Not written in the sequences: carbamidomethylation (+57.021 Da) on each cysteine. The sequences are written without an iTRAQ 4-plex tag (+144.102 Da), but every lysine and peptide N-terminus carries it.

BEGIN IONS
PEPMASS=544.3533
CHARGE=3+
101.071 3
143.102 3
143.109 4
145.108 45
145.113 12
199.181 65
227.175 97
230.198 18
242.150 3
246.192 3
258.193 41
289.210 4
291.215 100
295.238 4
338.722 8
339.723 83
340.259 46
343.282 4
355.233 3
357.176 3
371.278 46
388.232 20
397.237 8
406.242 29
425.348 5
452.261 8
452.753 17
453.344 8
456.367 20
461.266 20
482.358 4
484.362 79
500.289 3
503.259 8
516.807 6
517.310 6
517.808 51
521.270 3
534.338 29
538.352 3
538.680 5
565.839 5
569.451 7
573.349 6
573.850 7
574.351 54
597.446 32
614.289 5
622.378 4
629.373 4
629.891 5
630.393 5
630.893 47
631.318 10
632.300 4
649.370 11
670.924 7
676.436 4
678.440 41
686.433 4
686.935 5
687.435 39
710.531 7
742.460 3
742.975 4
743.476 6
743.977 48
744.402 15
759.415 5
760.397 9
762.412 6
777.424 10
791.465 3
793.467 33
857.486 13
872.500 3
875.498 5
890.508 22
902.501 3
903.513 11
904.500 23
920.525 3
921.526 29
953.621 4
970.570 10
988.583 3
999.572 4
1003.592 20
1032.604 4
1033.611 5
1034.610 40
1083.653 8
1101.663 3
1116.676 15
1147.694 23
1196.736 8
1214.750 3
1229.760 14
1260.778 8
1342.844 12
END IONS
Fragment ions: y1 +K = 291.215, y2 +D = 406.242, y3 +K = 678.440, y3++ = 339.723, y4 +D = 793.467, y4++ = 397.237, y5 +Q = 921.526, y5++ = 461.266, y6 +L = 1034.610, y6++ = 517.808, y7 +L = 1147.694, y7++ = 574.351, y8 +L = 1260.778, y8++ = 630.893, y9++ +L = 687.435, b1 +L = 258.193, b2 +L = 371.278, b3 +L = 484.362, b4 +L = 597.446, b5 +L = 710.531, b7 +QD = 953.621, b9++ +KD = 670.924, y2-H2O = 388.232, y5-H2O = 903.513, y5-NH3 = 904.500, y5-H2O++ = 452.261, y5-NH3++ = 452.753, y7-NH3++ = 565.839, y8-NH3++ = 622.378, a1 = 230.198, a2 = 343.282, a3 = 456.367, a4 = 569.451, prec-H2O+++ = 538.352, prec-NH3+++ = 538.680, LL-CO internal = 199.181, LL internal = 227.175, LQ internal = 242.150, LLL internal = 340.259, LLQ internal = 355.233, LQD internal = 357.176, LLLL internal = 453.344, DKD internal = 503.259, LQDK internal = 629.373, QDKD internal = 631.318, Imm-Q = 101.071, tag ion = 145.108
Shortlist: {"LLLLLQDKDK": 0.99}
Mods: only the fixed ones; Elemental formula: C67[13C]9H135N16[15N]3O19; Calculated monoisotopic mass: 1630.0395 Da; Precursor error: -0.9 ppm; Explained intensity: 75%; Order not fixed by the main ion series: none

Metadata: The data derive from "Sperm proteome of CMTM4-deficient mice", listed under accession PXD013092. Sample from Mus musculus. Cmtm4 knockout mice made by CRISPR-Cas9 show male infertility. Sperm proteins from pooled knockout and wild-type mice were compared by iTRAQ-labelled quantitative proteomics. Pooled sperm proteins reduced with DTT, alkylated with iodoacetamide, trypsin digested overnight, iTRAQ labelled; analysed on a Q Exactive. Proteolysis: trypsin. The experiment used Q Exactive as its mass spectrometer.